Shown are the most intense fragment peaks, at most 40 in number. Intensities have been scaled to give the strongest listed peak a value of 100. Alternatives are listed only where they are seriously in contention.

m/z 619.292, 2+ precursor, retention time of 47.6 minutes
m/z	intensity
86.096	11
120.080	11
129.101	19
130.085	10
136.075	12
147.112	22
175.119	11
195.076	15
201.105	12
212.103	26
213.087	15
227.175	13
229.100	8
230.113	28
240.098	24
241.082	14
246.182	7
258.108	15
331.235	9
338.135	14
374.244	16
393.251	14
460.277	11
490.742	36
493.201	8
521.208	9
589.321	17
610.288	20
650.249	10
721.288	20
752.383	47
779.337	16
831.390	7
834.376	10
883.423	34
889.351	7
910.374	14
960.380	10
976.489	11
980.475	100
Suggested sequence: QEPMYEEALK
P(correct): 99%
Lower-ranked matches: none in contention
Mods: none
Chemical formula: C54H84N12O19S
Share of listed intensity explained: 72%
Backbone bonds with an ion: 7 of 9
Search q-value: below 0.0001
Protein match: Peptidase, M28 family protein (TGME49_225850, S8F0T7)
Position in protein: 401-410
Observed mass: 1236.569 Da
Residues whose order the peaks leave open: Q1-E2, A8-L9
Fragment annotation: 147.112 y1+, 331.235 y3+, 460.277 y4+, 589.321 y5+, 752.383 y6+, 883.423 y7+, 980.475 y8+, 490.742 y8++, 258.108 b2+, 129.101 y1-H2O+, 130.085 y1-NH3+, 240.098 b2-H2O+, 241.082 b2-NH3+, 338.135 b3-NH3+, 960.380 b8-H2O+, 230.113 a2+, 610.288 parent-H2O++, 201.105 internal PM-CO, 229.100 internal PM, 521.208 internal EPMY, 650.249 internal PMYEE, 721.288 internal PMYEEA, 86.096 immonium L/I, 136.075 immonium Y

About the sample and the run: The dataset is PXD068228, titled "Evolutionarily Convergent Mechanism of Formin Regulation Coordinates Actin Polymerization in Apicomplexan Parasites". Source organism: Toxoplasma gondii ME49. Protease used: trypsin. The peptides were measured on Orbitrap Eclipse.